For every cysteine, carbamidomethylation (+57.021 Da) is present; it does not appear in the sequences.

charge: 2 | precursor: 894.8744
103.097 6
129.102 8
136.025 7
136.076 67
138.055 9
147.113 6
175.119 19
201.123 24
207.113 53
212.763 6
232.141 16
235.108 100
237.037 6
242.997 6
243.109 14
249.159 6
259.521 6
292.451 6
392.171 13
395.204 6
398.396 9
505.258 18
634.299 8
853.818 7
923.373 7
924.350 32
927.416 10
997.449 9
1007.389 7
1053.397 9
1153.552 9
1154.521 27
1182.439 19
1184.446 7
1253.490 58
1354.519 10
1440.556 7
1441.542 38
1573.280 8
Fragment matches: -
Rank 1: no confident match
Neutral mass: 1787.734 Da

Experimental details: The specimen is from Trypanosoma brucei. The sample: material: cells; time: bloodstream form. The proteins underwent trypsin digestion. What were the spectra measured on? Q Exactive. Where isotope peaks gave a fragment's charge, it was converted to its singly charged m/z.